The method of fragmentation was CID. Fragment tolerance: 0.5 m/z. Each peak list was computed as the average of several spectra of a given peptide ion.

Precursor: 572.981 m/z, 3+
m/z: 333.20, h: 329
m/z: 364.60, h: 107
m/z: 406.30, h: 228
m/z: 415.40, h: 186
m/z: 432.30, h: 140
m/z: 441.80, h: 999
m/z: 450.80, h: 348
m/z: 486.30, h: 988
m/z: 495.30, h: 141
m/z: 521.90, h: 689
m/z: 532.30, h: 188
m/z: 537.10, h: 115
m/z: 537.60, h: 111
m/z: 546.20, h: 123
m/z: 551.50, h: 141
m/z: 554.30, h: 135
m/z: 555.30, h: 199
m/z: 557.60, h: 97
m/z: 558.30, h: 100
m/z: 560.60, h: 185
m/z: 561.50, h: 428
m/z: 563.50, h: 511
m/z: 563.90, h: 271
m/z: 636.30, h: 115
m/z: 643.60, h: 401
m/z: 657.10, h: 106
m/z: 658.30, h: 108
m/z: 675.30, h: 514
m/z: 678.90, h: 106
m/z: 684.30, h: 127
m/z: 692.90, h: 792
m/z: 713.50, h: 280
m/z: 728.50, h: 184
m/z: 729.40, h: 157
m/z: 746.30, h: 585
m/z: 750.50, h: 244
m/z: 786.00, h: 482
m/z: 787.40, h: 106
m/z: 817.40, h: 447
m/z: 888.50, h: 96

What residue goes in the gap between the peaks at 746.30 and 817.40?
Subtraction gives 71.10, which matches the residue mass of alanine (A) (71.04).

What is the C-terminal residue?
K = lysine.

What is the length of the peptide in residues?
It has 17 residues.

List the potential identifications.
HIIPAPVTAAANEVDAK (almost certain, 99%)

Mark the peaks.
441.80 (b9-18^2+), 486.30 (b10^2+), 692.90 (b14^2+), 521.90 (b11^2+), 746.30 (y7), 675.30 (y6), 786.00 (b16^2+), 817.40 (y8), 643.60 (b13^2+), 450.80 (b9^2+), 333.20 (y3), 750.50 (b15^2+), 406.30 (b8-18^2+), 532.30 (b5), 415.40 (b8^2+), 728.50 (b7), 495.30 (y10^2+), 432.30 (y4), 658.30 (y6-17), 888.50 (y9)

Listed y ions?
y3, y4, y6, y7, y8, y9 and y10.

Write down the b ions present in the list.
b5, b7, b8, b9, b10, b11, b13, b14, b15 and b16.